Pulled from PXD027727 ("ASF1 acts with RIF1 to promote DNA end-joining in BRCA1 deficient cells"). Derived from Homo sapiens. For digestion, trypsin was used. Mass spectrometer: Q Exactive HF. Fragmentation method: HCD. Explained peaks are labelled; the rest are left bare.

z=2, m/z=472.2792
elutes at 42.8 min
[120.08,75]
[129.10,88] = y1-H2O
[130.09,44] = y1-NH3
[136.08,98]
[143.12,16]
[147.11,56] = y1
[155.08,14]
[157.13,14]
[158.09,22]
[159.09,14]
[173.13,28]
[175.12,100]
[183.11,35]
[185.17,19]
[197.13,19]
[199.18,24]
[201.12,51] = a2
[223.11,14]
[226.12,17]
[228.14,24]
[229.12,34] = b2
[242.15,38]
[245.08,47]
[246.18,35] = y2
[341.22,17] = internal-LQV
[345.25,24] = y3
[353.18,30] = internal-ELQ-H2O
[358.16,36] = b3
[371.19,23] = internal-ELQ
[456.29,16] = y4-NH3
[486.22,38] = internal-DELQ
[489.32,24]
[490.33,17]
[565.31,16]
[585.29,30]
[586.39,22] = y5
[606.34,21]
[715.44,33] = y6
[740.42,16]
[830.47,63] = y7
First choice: IDELQVVK (0.99)
Modified residues: none | Calculated monoisotopic mass: 942.5386 Da | Error: +5.6 ppm | Intensity explained: 45% | Protein's organism: Homo sapiens | Neutral mass: 942.544 Da | Order taken from the database: L4-Q5